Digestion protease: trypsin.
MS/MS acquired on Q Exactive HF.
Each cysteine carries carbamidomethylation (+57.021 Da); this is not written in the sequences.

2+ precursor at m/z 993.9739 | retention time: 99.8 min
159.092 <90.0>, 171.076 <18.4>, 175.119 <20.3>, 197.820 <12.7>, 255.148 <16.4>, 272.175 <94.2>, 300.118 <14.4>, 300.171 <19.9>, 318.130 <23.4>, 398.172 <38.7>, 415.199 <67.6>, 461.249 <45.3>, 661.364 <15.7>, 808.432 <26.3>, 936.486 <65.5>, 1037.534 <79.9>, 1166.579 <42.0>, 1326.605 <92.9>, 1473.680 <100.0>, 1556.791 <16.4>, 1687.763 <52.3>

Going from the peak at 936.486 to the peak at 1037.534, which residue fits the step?
The difference is 101.048, which corresponds to threonine (T), residue mass 101.048.

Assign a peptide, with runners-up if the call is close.
* WIDVFCETGAFTVAQSR (99%)

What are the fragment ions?
159.09 -> immonium W, 175.12 -> y1, 272.18 -> a2, 300.17 -> b2, 415.20 -> b3, 461.25 -> y4, 661.36 -> y6, 808.43 -> y7, 936.49 -> y9, 1037.53 -> y10, 1166.58 -> y11, 1473.68 -> y13, 1687.76 -> y15

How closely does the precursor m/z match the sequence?
With a calculated m/z of 993.9726, the error comes to +1.4 ppm.

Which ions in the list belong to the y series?
y1, y4, y6, y7, y9, y10, y11, y13 and y15.

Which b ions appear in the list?
b2 and b3.